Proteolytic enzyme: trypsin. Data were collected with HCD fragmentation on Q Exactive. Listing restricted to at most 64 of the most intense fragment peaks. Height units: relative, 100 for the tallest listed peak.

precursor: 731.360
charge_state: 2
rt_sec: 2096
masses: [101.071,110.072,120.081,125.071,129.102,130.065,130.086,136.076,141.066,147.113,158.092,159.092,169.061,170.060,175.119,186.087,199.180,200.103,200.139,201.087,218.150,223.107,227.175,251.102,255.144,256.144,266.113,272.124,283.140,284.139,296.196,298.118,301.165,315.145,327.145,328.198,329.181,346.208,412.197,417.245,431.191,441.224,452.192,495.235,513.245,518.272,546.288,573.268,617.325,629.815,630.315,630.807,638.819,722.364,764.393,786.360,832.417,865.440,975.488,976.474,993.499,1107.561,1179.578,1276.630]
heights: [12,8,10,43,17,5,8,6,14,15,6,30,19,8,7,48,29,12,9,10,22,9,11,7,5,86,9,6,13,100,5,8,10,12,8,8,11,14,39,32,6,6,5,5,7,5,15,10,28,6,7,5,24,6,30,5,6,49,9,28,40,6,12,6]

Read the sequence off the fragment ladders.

For precursor m/z 731.360 and charge 2+: neutral mass 1460.705 Da.

Start at 19.018 (water plus a proton) and follow the y series from the C-terminus:
y1 147.113: +128.095 = K
y2 218.150: +71.037 = A
y3 346.208: +128.058 = Q
y4 417.245: +71.037 = A
y5 546.288: +129.043 = E
y6 617.325: +71.037 = A
y7 764.393: +147.068 = F
y8 865.440: +101.047 = T
y9 993.499: +128.059 = Q
y10 1179.578: +186.079 = W
y11 1276.630: +97.052 = P
Delta (MH+ - last y): 185.08 = a gap consistent with A + N, or G + Q

Stepping through the b ions from the N-terminus, beginning from a proton (1.007):
b2 186.087: +185.080 = a gap consistent with A + N, or G + Q
b3 283.140: +97.053 = P

The steps fix <gap 185.080>PWQTFAEAQAK, where a mass stands for residues that they leave open.

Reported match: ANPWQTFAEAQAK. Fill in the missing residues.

185.080 Da is AN, whose residues add up to 185.080.
Its calculated mass is 1460.705 Da, and the precursor gives 1460.705.

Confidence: 99%
What each peak is:
  101.07 immonium Q
  120.08 immonium F
  129.10 y1-H2O
  130.09 y1-NH3
  147.11 y1
  158.09 a2
  159.09 immonium W
  169.06 b2-NH3
  186.09 b2
  200.10 int AQ
  200.14 y2-H2O
  201.09 int AE
  218.15 y2
  255.14 a3
  256.14 int PW-CO
  266.11 b3-NH3
  272.12 int AEA
  283.14 b3
  284.14 int PW
  315.15 int WQ
  328.20 y3-H2O
  329.18 y3-NH3
  346.21 y3
  412.20 int PWQ
  417.25 y4
  452.19 b4-NH3
  513.25 int PWQT
  546.29 y5
  617.33 y6
  629.82 y11-H2O(2+)
  630.32 y11-H2O(2+) M+1
  638.82 y11(2+)
  764.39 y7
  865.44 y8
  975.49 y9-H2O
  976.47 y9-NH3
  993.50 y9
  1179.58 y10
  1276.63 y11